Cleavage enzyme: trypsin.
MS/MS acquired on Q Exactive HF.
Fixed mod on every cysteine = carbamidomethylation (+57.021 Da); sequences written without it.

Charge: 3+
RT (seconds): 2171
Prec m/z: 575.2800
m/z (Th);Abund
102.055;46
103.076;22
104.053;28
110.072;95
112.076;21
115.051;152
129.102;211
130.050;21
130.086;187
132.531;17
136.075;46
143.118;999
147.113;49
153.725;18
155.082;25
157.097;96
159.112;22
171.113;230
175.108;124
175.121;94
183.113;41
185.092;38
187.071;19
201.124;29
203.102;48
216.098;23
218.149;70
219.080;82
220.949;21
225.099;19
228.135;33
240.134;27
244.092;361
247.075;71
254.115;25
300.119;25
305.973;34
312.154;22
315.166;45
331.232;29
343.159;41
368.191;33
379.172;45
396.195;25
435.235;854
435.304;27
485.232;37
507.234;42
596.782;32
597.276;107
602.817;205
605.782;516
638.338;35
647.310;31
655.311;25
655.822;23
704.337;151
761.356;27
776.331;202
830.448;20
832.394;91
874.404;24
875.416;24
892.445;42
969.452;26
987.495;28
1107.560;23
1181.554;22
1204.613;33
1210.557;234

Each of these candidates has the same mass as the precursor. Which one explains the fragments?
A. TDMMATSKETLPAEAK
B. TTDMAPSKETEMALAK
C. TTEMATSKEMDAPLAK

Which one? B, TTDMAPSKETEMALAK.

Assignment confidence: 99%
Fragment matches: 102.055 -> E immonium, 104.053 -> M immonium, 129.102 -> y1-H2O, 130.086 -> y1-NH3, 147.113 -> y1, 175.108 -> a2, 185.092 -> b2-H2O, 201.124 -> y2-NH3, 203.102 -> b2, 218.149 -> y2, 300.119 -> b3-H2O, 331.232 -> y3, 602.817 -> y11++, 638.338 -> y12++, 761.356 -> y14++, 832.394 -> b8, 875.416 -> y8-NH3, 892.445 -> y8, 1107.560 -> y10, 1204.613 -> y11